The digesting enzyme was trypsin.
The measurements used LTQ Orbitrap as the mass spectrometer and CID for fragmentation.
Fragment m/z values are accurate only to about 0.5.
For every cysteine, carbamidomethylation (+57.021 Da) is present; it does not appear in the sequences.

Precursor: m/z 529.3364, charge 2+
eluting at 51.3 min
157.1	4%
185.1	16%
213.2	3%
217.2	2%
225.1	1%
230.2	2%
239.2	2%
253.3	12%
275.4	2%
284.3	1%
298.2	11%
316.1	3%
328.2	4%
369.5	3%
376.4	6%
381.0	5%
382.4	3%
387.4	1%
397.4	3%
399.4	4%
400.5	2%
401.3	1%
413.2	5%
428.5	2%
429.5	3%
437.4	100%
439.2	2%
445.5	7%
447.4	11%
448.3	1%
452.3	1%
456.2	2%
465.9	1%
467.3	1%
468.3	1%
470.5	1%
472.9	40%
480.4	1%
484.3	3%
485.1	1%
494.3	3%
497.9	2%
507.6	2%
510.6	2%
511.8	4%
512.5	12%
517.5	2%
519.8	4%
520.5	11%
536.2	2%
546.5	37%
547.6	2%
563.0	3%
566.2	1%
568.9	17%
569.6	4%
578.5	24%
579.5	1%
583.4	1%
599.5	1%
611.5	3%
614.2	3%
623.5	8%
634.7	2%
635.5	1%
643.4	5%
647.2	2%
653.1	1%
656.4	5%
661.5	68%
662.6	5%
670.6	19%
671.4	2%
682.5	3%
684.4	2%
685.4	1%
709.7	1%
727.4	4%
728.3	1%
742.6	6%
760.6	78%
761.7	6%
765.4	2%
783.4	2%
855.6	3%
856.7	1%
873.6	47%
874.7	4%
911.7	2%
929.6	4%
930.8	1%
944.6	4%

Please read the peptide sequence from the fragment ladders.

The precursor, m/z 529.3364 with charge state 2+, has neutral mass 1056.658 Da.

Reading from the C-terminal end, the y series starts at water plus a proton (19.018):
y(n) 376.4: +357.4 = residues left unassigned
y(n) 447.4: +71.0 = A
y(n) 546.5: +99.1 = V
y(n) 661.5: +115.0 = D
y(n) 760.6: +99.1 = V
y(n) 873.6: +113.0 = L/I
y(n) 944.6: +71.0 = A
Spacing between the final y ion and MH+: 113.1 = L/I

b fragments, read from the N-terminus, starting with one proton (1.007):
b2 185.1: +184.1 = a gap that may be A + L/I, or P + S (this step gives no order)
b3 298.2: +113.1 = L/I
b4 397.4: +99.2 = V
b5 512.5: +115.1 = D
b6 611.5: +99.0 = V
b7 682.5: +71.0 = A
Delta (MH+ - H2O - last b): 357.2 = residues left unassigned

That gives LALVDVA{357.4}; these steps do not settle the rest. I and L are not distinguished.

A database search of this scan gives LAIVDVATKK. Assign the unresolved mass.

357.4 Da is TKK, whose residues add up to 357.238.
Whole peptide: calculated 1056.654 Da, measured 1056.658.

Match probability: 0.99
Fragment ions: 185.1 = b2; 298.2 = b3; 369.5 = a4; 376.4 = y3; 381.0 = y7^2+; 397.4 = b4; 429.5 = y4-H2O; 437.4 = y8^2+; 447.4 = y4; 448.3 = y4 iso1; 472.9 = y9^2+; 494.3 = b5-H2O; 512.5 = b5; 520.5 = precursor-H2O^2+; 546.5 = y5; 547.6 = y5 iso1; 611.5 = b6; 643.4 = y6-H2O; 661.5 = y6; 662.6 = y6 iso1; 682.5 = b7; 742.6 = y7-H2O; 760.6 = y7; 761.7 = y7 iso1; 855.6 = y8-H2O; 856.7 = y8-H2O iso1; 873.6 = y8; 874.7 = y8 iso1; 944.6 = y9